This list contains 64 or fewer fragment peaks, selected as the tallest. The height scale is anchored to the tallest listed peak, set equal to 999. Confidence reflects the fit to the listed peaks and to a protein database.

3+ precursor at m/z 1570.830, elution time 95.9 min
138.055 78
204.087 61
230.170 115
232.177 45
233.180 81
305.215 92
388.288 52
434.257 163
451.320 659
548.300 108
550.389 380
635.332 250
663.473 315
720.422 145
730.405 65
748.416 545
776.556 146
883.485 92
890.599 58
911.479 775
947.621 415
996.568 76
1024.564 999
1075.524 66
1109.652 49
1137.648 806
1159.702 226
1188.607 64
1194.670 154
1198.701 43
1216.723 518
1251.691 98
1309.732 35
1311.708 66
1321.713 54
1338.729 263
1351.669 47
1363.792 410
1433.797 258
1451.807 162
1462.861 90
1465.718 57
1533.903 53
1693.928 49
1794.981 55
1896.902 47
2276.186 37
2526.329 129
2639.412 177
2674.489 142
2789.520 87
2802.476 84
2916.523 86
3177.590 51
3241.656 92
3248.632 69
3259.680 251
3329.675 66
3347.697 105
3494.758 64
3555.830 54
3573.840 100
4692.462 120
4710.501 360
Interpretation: (+304.21)-ENSIYLIGGSIPEEDDGK(+304.21)LYNTC(+57.02)AVFGPDGNLLVK(+304.21), high, 99%
Elemental formula: C192[13C]21H336N44[15N]6O66S; Theoretical neutral mass: 4709.4720 Da; Matched intensity: 91%; Protein match: Omega-amidase NIT2 (Nit2, Q497B0); Position in protein: 75-109; Residues whose order the peaks leave open: P12-D15, G17-K18, P28-D29
Identified fragments:
1024.564	b6
1137.648	b7
911.479	b5
451.320	y1
748.416	b4
1216.723	y9
947.621	y6
1363.792	y10
550.389	y2
4710.501	precursor
663.473	y3
1338.729	b10
1433.797	b11-H2O
3259.680	y24
635.332	b3
1159.702	y8
2639.412	b19
434.257	b1
1451.807	b11
1194.670	b8
776.556	y4
720.422	a4
2674.489	y19
2526.329	b18
548.300	b2
3347.697	b25
3573.840	y28
1251.691	b9
883.485	a5
305.215	intact tag
3241.656	y24-H2O
1462.861	y11
2789.520	y20
2916.523	b21
2802.476	b20
996.568	a6
3248.632	b24
3329.675	b25-H2O
730.405	b4-H2O
3494.758	b26
890.599	y5
1794.981	y14
3555.830	y28-H2O
1533.903	y12
3177.590	b23
1109.652	a7
1693.928	y13
1198.701	y9-H2O

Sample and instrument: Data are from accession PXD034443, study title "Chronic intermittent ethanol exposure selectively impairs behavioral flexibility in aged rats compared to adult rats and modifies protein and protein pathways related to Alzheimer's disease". The sample originates from Rattus norvegicus. Recorded for this sample: material: hippocampus; time: aged (70 weeks old at start); tmt mix: ethanol gavage and water gavage rats; fraction: 2. The protein sample was treated with trypsin for digestion. What were the spectra measured on? Q Exactive HF.